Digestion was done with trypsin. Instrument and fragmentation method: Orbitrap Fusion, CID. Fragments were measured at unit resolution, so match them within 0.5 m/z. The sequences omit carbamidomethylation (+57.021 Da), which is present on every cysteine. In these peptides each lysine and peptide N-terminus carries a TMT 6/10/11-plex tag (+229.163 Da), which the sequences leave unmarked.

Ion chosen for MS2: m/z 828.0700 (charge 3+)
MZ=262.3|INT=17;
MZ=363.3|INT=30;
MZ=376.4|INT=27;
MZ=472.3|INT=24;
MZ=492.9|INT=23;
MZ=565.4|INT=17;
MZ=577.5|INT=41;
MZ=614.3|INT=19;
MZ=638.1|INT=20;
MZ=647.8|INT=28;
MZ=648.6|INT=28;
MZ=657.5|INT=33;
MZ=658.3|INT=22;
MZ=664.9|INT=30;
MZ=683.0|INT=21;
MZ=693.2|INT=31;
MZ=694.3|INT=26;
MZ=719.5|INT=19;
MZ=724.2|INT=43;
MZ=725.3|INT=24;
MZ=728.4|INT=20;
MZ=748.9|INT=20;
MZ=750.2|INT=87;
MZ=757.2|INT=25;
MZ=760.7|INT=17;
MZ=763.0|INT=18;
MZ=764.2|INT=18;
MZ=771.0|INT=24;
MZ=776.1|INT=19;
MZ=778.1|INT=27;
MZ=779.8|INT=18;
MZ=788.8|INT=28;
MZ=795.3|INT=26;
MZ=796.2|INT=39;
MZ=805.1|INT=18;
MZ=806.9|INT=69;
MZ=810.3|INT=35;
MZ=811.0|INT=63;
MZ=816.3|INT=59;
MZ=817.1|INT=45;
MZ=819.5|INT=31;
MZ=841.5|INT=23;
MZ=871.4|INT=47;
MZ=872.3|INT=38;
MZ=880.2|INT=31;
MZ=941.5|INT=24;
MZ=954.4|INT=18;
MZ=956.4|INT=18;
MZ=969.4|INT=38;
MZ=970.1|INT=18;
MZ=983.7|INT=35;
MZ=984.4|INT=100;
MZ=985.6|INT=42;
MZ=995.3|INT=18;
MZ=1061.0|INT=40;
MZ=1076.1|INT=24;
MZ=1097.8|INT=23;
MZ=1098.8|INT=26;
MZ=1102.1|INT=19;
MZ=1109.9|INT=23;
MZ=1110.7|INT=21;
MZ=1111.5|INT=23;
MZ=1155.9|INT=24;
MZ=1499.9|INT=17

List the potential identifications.
DGYYIQGQCAIIM[+15.9949]FDVTSR
How sure: 99%

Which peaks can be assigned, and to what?
y8 at 984.4, b11++ at 750.2, b12++ at 806.9, y7 at 871.4, y6 at 724.2, y5 at 577.5, b16++ at 1061.0, b6 at 969.4, b9++ at 657.5, b13++ at 880.2, b10++ at 693.2, y3 at 363.3, y11++ at 664.9, y13++ at 757.2, a6 at 941.5, y6 isotope at 725.3, y8++ at 492.9, b5 at 841.5, b17++ at 1111.5, b4 at 728.4, b17-H2O++ at 1102.1, y2 at 262.3

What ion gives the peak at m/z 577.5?
Peak at m/z 577.5, assigned y5: the last 5 residues (DVTSR), charge 1+.

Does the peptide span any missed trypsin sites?
Missed cleavages: none.